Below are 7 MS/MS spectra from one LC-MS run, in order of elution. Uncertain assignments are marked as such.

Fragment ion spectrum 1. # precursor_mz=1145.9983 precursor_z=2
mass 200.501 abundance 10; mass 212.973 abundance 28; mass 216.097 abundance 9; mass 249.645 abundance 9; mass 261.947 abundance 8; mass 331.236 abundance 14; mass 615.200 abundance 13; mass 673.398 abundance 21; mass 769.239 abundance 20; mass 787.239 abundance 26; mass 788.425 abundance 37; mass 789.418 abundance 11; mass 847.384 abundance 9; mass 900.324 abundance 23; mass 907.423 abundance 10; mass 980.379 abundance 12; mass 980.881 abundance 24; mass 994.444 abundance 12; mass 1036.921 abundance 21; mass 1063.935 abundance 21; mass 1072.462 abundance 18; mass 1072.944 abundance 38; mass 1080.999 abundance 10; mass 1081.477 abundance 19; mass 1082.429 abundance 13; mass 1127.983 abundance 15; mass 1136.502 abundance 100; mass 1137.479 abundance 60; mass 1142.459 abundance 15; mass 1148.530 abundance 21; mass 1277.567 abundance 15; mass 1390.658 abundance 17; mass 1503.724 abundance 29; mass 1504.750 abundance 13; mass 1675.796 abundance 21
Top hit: EC[Propionamide]C[Propionamide]HGDLLEC[Propionamide]ADDRADLAK isolated at M+1 [firm, 99%]
Annotation:
mass 200.501 abundance 10 id ?; mass 212.973 abundance 28 id ?; mass 216.097 abundance 9 id ?; mass 249.645 abundance 9 id ?; mass 261.947 abundance 8 id ?; mass 331.236 abundance 14 id y3; mass 615.200 abundance 13 id b4; mass 673.398 abundance 21 id y6; mass 769.239 abundance 20 id b6-H2O; mass 787.239 abundance 26 id b6; mass 788.425 abundance 37 id y7; mass 789.418 abundance 11 id ?; mass 847.384 abundance 9 id ?; mass 900.324 abundance 23 id b7; mass 907.423 abundance 10 id ?; mass 980.379 abundance 12 id b16++; mass 980.881 abundance 24 id b16++ isotope; mass 994.444 abundance 12 id ?; mass 1036.921 abundance 21 id b17++; mass 1063.935 abundance 21 id b18-NH3++; mass 1072.462 abundance 18 id ?; mass 1072.944 abundance 38 id ?; mass 1080.999 abundance 10 id ?; mass 1081.477 abundance 19 id ?; mass 1082.429 abundance 13 id ?; mass 1127.983 abundance 15 id ?; mass 1136.502 abundance 100 id p-H2O++; mass 1137.479 abundance 60 id ?; mass 1142.459 abundance 15 id b9; mass 1148.530 abundance 21 id y10; mass 1277.567 abundance 15 id y11; mass 1390.658 abundance 17 id y12; mass 1503.724 abundance 29 id y13; mass 1504.750 abundance 13 id ?; mass 1675.796 abundance 21 id y15

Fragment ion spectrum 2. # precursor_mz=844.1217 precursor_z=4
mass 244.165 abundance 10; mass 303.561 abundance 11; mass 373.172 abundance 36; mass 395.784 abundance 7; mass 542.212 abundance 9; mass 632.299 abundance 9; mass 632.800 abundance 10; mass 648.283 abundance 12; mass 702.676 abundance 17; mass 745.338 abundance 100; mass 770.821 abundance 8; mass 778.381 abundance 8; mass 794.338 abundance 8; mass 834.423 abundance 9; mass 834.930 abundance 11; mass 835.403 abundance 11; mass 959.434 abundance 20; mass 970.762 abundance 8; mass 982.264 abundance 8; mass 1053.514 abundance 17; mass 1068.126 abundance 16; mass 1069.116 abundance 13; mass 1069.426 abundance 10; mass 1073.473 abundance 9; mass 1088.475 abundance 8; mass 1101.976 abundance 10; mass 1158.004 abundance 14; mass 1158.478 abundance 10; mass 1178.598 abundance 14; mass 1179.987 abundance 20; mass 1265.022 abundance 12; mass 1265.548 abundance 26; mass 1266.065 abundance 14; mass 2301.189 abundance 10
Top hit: AVSDWIDEQEKGSSDHAESENVDVPAEDEGK isolated at M+1 [tentative, 55%]
Annotation:
mass 244.165 abundance 10 id ?; mass 303.561 abundance 11 id ?; mass 373.172 abundance 36 id b4; mass 395.784 abundance 7 id ?; mass 542.212 abundance 9 id internal PAEDE; mass 632.299 abundance 9 id ?; mass 632.800 abundance 10 id ?; mass 648.283 abundance 12 id y6; mass 702.676 abundance 17 id ?; mass 745.338 abundance 100 id y7; mass 770.821 abundance 8 id ?; mass 778.381 abundance 8 id ?; mass 794.338 abundance 8 id ?; mass 834.423 abundance 9 id ?; mass 834.930 abundance 11 id ?; mass 835.403 abundance 11 id ?; mass 959.434 abundance 20 id y9; mass 970.762 abundance 8 id ?; mass 982.264 abundance 8 id ?; mass 1053.514 abundance 17 id ?; mass 1068.126 abundance 16 id y29+++; mass 1069.116 abundance 13 id ?; mass 1069.426 abundance 10 id ?; mass 1073.473 abundance 9 id ?; mass 1088.475 abundance 8 id ?; mass 1101.976 abundance 10 id ?; mass 1158.004 abundance 14 id ?; mass 1158.478 abundance 10 id ?; mass 1178.598 abundance 14 id ?; mass 1179.987 abundance 20 id ?; mass 1265.022 abundance 12 id ?; mass 1265.548 abundance 26 id ?; mass 1266.065 abundance 14 id ?; mass 2301.189 abundance 10 id ?

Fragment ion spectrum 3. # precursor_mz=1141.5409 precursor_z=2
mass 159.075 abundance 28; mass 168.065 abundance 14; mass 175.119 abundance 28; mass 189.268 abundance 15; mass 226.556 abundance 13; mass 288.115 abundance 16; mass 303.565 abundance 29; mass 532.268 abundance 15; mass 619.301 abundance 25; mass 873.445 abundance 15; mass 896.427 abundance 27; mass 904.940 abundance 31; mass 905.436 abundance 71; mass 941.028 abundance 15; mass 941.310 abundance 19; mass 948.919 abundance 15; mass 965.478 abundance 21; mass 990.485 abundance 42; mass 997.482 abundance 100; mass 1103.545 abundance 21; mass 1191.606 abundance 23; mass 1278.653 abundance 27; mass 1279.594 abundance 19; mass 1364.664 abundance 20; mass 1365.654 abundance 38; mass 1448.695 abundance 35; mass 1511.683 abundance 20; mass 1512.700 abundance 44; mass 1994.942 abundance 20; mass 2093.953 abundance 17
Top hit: SAEPSPTVM[Oxidation]SSSLGSNLSELDR isolated at M+2 [good, 90%]
Annotation:
mass 159.075 abundance 28 id b2; mass 168.065 abundance 14 id ?; mass 175.119 abundance 28 id y1; mass 189.268 abundance 15 id ?; mass 226.556 abundance 13 id ?; mass 288.115 abundance 16 id b3; mass 303.565 abundance 29 id ?; mass 532.268 abundance 15 id y4; mass 619.301 abundance 25 id y5; mass 873.445 abundance 15 id ?; mass 896.427 abundance 27 id y17-NH3++; mass 904.940 abundance 31 id y17++; mass 905.436 abundance 71 id y17++ isotope; mass 941.028 abundance 15 id ?; mass 941.310 abundance 19 id ?; mass 948.919 abundance 15 id ?; mass 965.478 abundance 21 id ?; mass 990.485 abundance 42 id y9; mass 997.482 abundance 100 id ?; mass 1103.545 abundance 21 id y10; mass 1191.606 abundance 23 id ?; mass 1278.653 abundance 27 id ?; mass 1279.594 abundance 19 id ?; mass 1364.664 abundance 20 id y13; mass 1365.654 abundance 38 id ?; mass 1448.695 abundance 35 id ?; mass 1511.683 abundance 20 id y14; mass 1512.700 abundance 44 id ?; mass 1994.942 abundance 20 id ?; mass 2093.953 abundance 17 id ?

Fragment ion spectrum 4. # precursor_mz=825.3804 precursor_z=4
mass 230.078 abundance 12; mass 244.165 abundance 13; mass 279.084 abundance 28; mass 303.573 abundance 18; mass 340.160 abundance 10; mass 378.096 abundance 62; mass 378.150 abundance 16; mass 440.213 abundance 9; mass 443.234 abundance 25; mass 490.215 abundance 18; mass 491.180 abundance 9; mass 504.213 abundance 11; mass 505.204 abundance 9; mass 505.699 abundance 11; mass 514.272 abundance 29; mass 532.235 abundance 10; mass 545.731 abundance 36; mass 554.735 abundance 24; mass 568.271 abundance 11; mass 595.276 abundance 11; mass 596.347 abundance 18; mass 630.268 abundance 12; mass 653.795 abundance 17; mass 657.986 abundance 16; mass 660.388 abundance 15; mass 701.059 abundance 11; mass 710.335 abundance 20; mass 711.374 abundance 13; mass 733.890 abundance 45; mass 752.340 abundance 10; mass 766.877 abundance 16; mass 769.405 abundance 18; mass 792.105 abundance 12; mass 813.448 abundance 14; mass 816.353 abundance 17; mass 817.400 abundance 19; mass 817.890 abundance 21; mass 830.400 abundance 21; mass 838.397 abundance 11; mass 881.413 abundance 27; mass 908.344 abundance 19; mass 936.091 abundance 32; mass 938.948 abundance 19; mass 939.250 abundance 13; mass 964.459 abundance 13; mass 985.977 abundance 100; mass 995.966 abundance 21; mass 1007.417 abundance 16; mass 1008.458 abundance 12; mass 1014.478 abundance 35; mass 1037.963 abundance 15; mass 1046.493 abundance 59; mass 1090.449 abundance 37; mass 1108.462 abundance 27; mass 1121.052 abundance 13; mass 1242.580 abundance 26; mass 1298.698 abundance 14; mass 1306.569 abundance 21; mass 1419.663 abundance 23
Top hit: M[Oxidation]MVDKDGDVTVTNDGATILSMM[Dioxidation]DVDHQIAK [speculative, 35%] or M[Oxidation]MVDKDGDVTVTNDGATILSM[Dioxidation]MDVDHQIAK [speculative, 30%] or MM[Oxidation]VDKDGDVTVTNDGATILSM[Dioxidation]MDVDHQIAK [speculative, 20%]
Annotation, taking the likeliest candidate:
mass 230.078 abundance 12 id internal ND; mass 244.165 abundance 13 id ?; mass 279.084 abundance 28 id b2; mass 303.573 abundance 18 id ?; mass 340.160 abundance 10 id ?; mass 378.096 abundance 62 id ?; mass 378.150 abundance 16 id b3; mass 440.213 abundance 9 id ?; mass 443.234 abundance 25 id ?; mass 490.215 abundance 18 id ?; mass 491.180 abundance 9 id ?; mass 504.213 abundance 11 id b9++; mass 505.204 abundance 9 id ?; mass 505.699 abundance 11 id ?; mass 514.272 abundance 29 id ?; mass 532.235 abundance 10 id ?; mass 545.731 abundance 36 id b10-H2O++; mass 554.735 abundance 24 id b10++; mass 568.271 abundance 11 id ?; mass 595.276 abundance 11 id b11-H2O++; mass 596.347 abundance 18 id y5; mass 630.268 abundance 12 id ?; mass 653.795 abundance 17 id y11++; mass 657.986 abundance 16 id ?; mass 660.388 abundance 15 id ?; mass 701.059 abundance 11 id ?; mass 710.335 abundance 20 id y12++; mass 711.374 abundance 13 id y6; mass 733.890 abundance 45 id ?; mass 752.340 abundance 10 id ?; mass 766.877 abundance 16 id y13++; mass 769.405 abundance 18 id ?; mass 792.105 abundance 12 id ?; mass 813.448 abundance 14 id ?; mass 816.353 abundance 17 id ?; mass 817.400 abundance 19 id y14++; mass 817.890 abundance 21 id ?; mass 830.400 abundance 21 id ?; mass 838.397 abundance 11 id ?; mass 881.413 abundance 27 id y16++; mass 908.344 abundance 19 id b8; mass 936.091 abundance 32 id ?; mass 938.948 abundance 19 id y17++; mass 939.250 abundance 13 id ?; mass 964.459 abundance 13 id ?; mass 985.977 abundance 100 id ?; mass 995.966 abundance 21 id y18++; mass 1007.417 abundance 16 id b9; mass 1008.458 abundance 12 id ?; mass 1014.478 abundance 35 id ?; mass 1037.963 abundance 15 id y19-NH3++; mass 1046.493 abundance 59 id y19++; mass 1090.449 abundance 37 id b10-H2O; mass 1108.462 abundance 27 id b10; mass 1121.052 abundance 13 id ?; mass 1242.580 abundance 26 id ?; mass 1298.698 abundance 14 id ?; mass 1306.569 abundance 21 id y11; mass 1419.663 abundance 23 id y12

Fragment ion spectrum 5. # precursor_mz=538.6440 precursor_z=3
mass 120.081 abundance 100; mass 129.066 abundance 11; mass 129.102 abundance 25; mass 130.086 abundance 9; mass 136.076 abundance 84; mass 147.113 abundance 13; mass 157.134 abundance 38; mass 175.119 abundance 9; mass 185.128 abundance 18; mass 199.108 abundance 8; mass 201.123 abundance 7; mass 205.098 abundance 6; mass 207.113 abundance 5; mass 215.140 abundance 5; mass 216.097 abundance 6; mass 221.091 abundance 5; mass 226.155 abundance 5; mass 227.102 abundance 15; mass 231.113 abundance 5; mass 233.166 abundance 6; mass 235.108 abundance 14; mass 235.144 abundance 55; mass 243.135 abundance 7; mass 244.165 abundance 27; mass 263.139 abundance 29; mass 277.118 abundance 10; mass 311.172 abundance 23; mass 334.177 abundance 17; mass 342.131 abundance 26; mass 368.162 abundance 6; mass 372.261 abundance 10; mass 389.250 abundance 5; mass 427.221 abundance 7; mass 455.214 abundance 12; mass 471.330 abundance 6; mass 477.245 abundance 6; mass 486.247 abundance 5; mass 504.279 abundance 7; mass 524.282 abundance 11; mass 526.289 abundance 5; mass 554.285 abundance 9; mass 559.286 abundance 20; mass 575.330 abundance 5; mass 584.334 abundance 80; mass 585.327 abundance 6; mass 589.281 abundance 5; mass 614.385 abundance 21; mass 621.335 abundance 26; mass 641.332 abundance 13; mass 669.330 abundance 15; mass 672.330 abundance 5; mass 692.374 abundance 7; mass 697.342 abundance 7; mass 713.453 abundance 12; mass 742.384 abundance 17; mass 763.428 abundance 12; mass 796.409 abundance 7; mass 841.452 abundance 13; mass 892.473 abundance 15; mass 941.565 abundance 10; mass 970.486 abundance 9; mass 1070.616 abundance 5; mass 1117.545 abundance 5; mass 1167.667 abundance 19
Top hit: VYALPEDLVE[Methyl]VKPK [good, 90%]
Annotation:
mass 120.081 abundance 100 id ?; mass 129.066 abundance 11 id ?; mass 129.102 abundance 25 id y1-H2O; mass 130.086 abundance 9 id y1-NH3; mass 136.076 abundance 84 id immonium Y; mass 147.113 abundance 13 id y1; mass 157.134 abundance 38 id ?; mass 175.119 abundance 9 id ?; mass 185.128 abundance 18 id ?; mass 199.108 abundance 8 id ?; mass 201.123 abundance 7 id ?; mass 205.098 abundance 6 id ?; mass 207.113 abundance 5 id ?; mass 215.140 abundance 5 id ?; mass 216.097 abundance 6 id ?; mass 221.091 abundance 5 id ?; mass 226.155 abundance 5 id y2-H2O; mass 227.102 abundance 15 id ?; mass 231.113 abundance 5 id ?; mass 233.166 abundance 6 id ?; mass 235.108 abundance 14 id ?; mass 235.144 abundance 55 id a2; mass 243.135 abundance 7 id ?; mass 244.165 abundance 27 id y2; mass 263.139 abundance 29 id b2; mass 277.118 abundance 10 id ?; mass 311.172 abundance 23 id ?; mass 334.177 abundance 17 id b3; mass 342.131 abundance 26 id internal PED; mass 368.162 abundance 6 id ?; mass 372.261 abundance 10 id y3; mass 389.250 abundance 5 id ?; mass 427.221 abundance 7 id ?; mass 455.214 abundance 12 id internal LPED; mass 471.330 abundance 6 id y4; mass 477.245 abundance 6 id ?; mass 486.247 abundance 5 id ?; mass 504.279 abundance 7 id ?; mass 524.282 abundance 11 id ?; mass 526.289 abundance 5 id ?; mass 554.285 abundance 9 id internal PEDLV; mass 559.286 abundance 20 id ?; mass 575.330 abundance 5 id y10-H2O++; mass 584.334 abundance 80 id y10++; mass 585.327 abundance 6 id ?; mass 589.281 abundance 5 id ?; mass 614.385 abundance 21 id y5; mass 621.335 abundance 26 id ?; mass 641.332 abundance 13 id ?; mass 669.330 abundance 15 id ?; mass 672.330 abundance 5 id ?; mass 692.374 abundance 7 id ?; mass 697.342 abundance 7 id internal PEDLVE[Methyl]; mass 713.453 abundance 12 id y6; mass 742.384 abundance 17 id ?; mass 763.428 abundance 12 id ?; mass 796.409 abundance 7 id ?; mass 841.452 abundance 13 id ?; mass 892.473 abundance 15 id ?; mass 941.565 abundance 10 id y8; mass 970.486 abundance 9 id ?; mass 1070.616 abundance 5 id y9; mass 1117.545 abundance 5 id ?; mass 1167.667 abundance 19 id y10

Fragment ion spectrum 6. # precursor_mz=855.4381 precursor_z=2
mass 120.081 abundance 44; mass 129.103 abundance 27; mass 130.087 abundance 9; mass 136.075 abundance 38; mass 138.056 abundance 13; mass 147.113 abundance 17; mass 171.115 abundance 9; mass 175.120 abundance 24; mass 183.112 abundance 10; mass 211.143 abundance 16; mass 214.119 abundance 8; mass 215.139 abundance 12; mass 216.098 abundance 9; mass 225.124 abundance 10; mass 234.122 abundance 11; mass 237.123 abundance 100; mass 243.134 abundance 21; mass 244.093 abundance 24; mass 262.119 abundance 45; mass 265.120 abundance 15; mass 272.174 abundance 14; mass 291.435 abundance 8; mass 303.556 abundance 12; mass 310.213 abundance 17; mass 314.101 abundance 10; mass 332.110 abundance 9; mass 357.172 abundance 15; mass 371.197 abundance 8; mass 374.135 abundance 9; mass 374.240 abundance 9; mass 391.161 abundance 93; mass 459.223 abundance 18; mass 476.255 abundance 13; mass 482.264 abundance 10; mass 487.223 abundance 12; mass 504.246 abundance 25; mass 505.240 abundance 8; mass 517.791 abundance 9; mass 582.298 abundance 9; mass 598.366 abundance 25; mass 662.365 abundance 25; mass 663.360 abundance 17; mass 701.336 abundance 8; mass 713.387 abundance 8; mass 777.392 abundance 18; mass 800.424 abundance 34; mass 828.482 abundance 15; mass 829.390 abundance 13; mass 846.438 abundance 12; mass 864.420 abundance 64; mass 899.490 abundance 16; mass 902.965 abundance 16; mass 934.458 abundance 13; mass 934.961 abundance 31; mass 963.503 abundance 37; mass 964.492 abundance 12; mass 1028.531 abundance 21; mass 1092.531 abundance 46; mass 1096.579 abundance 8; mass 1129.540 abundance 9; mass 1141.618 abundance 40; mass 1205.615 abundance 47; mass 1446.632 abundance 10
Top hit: FNEILEVSDGIM[Oxidation]VAR isolated at M+1 [firm, 99%]
Annotation:
mass 120.081 abundance 44 id immonium F; mass 129.103 abundance 27 id ?; mass 130.087 abundance 9 id ?; mass 136.075 abundance 38 id ?; mass 138.056 abundance 13 id ?; mass 147.113 abundance 17 id ?; mass 171.115 abundance 9 id ?; mass 175.120 abundance 24 id y1; mass 183.112 abundance 10 id ?; mass 211.143 abundance 16 id ?; mass 214.119 abundance 8 id ?; mass 215.139 abundance 12 id ?; mass 216.098 abundance 9 id ?; mass 225.124 abundance 10 id ?; mass 234.122 abundance 11 id a2; mass 237.123 abundance 100 id ?; mass 243.134 abundance 21 id ?; mass 244.093 abundance 24 id ?; mass 262.119 abundance 45 id b2; mass 265.120 abundance 15 id ?; mass 272.174 abundance 14 id ?; mass 291.435 abundance 8 id ?; mass 303.556 abundance 12 id ?; mass 310.213 abundance 17 id ?; mass 314.101 abundance 10 id ?; mass 332.110 abundance 9 id ?; mass 357.172 abundance 15 id ?; mass 371.197 abundance 8 id ?; mass 374.135 abundance 9 id b3-NH3; mass 374.240 abundance 9 id ?; mass 391.161 abundance 93 id b3; mass 459.223 abundance 18 id ?; mass 476.255 abundance 13 id ?; mass 482.264 abundance 10 id ?; mass 487.223 abundance 12 id b4-NH3; mass 504.246 abundance 25 id b4; mass 505.240 abundance 8 id ?; mass 517.791 abundance 9 id ?; mass 582.298 abundance 9 id ?; mass 598.366 abundance 25 id y6-CH4SO; mass 662.365 abundance 25 id y6; mass 663.360 abundance 17 id ?; mass 701.336 abundance 8 id ?; mass 713.387 abundance 8 id ?; mass 777.392 abundance 18 id y7; mass 800.424 abundance 34 id y8-CH4SO; mass 828.482 abundance 15 id ?; mass 829.390 abundance 13 id ?; mass 846.438 abundance 12 id ?; mass 864.420 abundance 64 id y8; mass 899.490 abundance 16 id y9-CH4SO; mass 902.965 abundance 16 id ?; mass 934.458 abundance 13 id ?; mass 934.961 abundance 31 id ?; mass 963.503 abundance 37 id y9; mass 964.492 abundance 12 id ?; mass 1028.531 abundance 21 id y10-CH4SO; mass 1092.531 abundance 46 id y10; mass 1096.579 abundance 8 id ?; mass 1129.540 abundance 9 id ?; mass 1141.618 abundance 40 id y11-CH4SO; mass 1205.615 abundance 47 id y11; mass 1446.632 abundance 10 id ?

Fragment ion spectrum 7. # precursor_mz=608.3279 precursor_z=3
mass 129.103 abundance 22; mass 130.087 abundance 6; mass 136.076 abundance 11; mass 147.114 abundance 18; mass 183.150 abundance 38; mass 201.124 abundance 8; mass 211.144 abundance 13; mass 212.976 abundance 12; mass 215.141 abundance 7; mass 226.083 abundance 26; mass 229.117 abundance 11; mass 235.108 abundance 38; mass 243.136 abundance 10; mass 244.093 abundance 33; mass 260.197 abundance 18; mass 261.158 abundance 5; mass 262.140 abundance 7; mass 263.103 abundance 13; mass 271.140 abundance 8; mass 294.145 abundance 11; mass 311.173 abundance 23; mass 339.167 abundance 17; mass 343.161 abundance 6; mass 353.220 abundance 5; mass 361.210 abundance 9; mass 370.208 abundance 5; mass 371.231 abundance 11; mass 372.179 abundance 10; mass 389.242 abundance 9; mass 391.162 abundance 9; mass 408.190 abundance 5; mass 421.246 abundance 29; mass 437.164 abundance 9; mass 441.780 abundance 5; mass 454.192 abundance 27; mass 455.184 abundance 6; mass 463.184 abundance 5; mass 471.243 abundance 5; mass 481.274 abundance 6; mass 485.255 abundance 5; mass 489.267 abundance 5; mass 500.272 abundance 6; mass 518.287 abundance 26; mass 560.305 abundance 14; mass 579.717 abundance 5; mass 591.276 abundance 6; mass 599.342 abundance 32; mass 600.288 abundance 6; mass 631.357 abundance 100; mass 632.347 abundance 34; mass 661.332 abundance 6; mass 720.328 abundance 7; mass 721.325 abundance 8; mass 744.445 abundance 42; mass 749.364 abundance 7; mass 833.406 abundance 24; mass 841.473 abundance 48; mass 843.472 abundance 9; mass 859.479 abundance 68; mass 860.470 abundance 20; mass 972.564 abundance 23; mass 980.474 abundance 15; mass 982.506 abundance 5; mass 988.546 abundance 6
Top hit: DFAEKELFPIAAQVDK isolated at M+2 [good, 90%]
Annotation:
mass 129.103 abundance 22 id y1-H2O; mass 130.087 abundance 6 id y1-NH3; mass 136.076 abundance 11 id ?; mass 147.114 abundance 18 id y1; mass 183.150 abundance 38 id ?; mass 201.124 abundance 8 id ?; mass 211.144 abundance 13 id ?; mass 212.976 abundance 12 id ?; mass 215.141 abundance 7 id ?; mass 226.083 abundance 26 id ?; mass 229.117 abundance 11 id ?; mass 235.108 abundance 38 id a2; mass 243.136 abundance 10 id ?; mass 244.093 abundance 33 id ?; mass 260.197 abundance 18 id ?; mass 261.158 abundance 5 id ?; mass 262.140 abundance 7 id y2; mass 263.103 abundance 13 id b2; mass 271.140 abundance 8 id internal AAQ; mass 294.145 abundance 11 id ?; mass 311.173 abundance 23 id ?; mass 339.167 abundance 17 id ?; mass 343.161 abundance 6 id internal QVD; mass 353.220 abundance 5 id internal PIAA; mass 361.210 abundance 9 id y3; mass 370.208 abundance 5 id internal AAQV; mass 371.231 abundance 11 id internal KEL; mass 372.179 abundance 10 id ?; mass 389.242 abundance 9 id ?; mass 391.162 abundance 9 id ?; mass 408.190 abundance 5 id ?; mass 421.246 abundance 29 id y8++; mass 437.164 abundance 9 id ?; mass 441.780 abundance 5 id ?; mass 454.192 abundance 27 id ?; mass 455.184 abundance 6 id ?; mass 463.184 abundance 5 id b4; mass 471.243 abundance 5 id ?; mass 481.274 abundance 6 id ?; mass 485.255 abundance 5 id ?; mass 489.267 abundance 5 id y4; mass 500.272 abundance 6 id internal EKEL; mass 518.287 abundance 26 id ?; mass 560.305 abundance 14 id y5; mass 579.717 abundance 5 id ?; mass 591.276 abundance 6 id b5; mass 599.342 abundance 32 id ?; mass 600.288 abundance 6 id ?; mass 631.357 abundance 100 id ?; mass 632.347 abundance 34 id ?; mass 661.332 abundance 6 id ?; mass 720.328 abundance 7 id b6; mass 721.325 abundance 8 id b6 isotope; mass 744.445 abundance 42 id ?; mass 749.364 abundance 7 id ?; mass 833.406 abundance 24 id b7; mass 841.473 abundance 48 id y8; mass 843.472 abundance 9 id ?; mass 859.479 abundance 68 id ?; mass 860.470 abundance 20 id ?; mass 972.564 abundance 23 id ?; mass 980.474 abundance 15 id b8; mass 982.506 abundance 5 id ?; mass 988.546 abundance 6 id y9

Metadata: Sampled organism(s): Bos taurus. Recorded for this sample: strain: German Holstein; material: kidney cortex and medulla; medium: total mixed ration, 15% crude protein. The digestion used trypsin. Which instrument? Q Exactive HF.